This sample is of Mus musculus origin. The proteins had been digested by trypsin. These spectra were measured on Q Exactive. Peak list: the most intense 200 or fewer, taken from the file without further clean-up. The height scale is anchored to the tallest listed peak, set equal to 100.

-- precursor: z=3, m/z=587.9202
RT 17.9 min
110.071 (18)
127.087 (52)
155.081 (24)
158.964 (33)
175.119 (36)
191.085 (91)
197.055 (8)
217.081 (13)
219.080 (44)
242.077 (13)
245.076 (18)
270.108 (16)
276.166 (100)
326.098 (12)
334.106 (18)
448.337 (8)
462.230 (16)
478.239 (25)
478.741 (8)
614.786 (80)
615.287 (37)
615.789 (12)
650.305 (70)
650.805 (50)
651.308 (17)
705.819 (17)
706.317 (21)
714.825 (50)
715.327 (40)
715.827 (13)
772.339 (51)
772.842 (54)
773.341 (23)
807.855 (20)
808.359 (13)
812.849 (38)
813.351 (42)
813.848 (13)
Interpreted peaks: 276.17 -> y2, 191.09 -> a2, 614.79 -> y11++, 650.31 -> y12++, 772.84 -> y14++ M+1, 772.34 -> y14++, 650.81 -> y12++ M+1, 714.83 -> y13++, 219.08 -> b2, 715.33 -> y13++ M+1, 615.29 -> y11++ M+1, 175.12 -> y1, 478.24 -> y8++, 155.08 -> b2-CH4SO, 773.34 -> y14++ M+2, 706.32 -> y13-NH3++, 807.86 -> y15++, 334.11 -> b3, 110.07 -> imm H, 245.08 -> int. DE, 705.82 -> y13-H2O++, 651.31 -> y12++ M+2, 270.11 -> b3-CH4SO, 462.23 -> y4, 217.08 -> int. SE, 715.83 -> y13++ M+2, 808.36 -> y15++ M+1, 615.79 -> y11++ M+2, 478.74 -> y8++ M+1
Assignment: M[Oxidation]ADEAGSEAHREGETR (99%)
PTMs: oxidation on M1
Molecular formula: C67H108N24O30S
Bond coverage: 9 of 15
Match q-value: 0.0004
Source protein: Fibrinogen alpha chain (Fga, E9PV24)
Protein positions: 525-540
Observed mass: 1760.739 Da
Order not fixed by the main ion series: G6-E8, A9-E12, G13-E14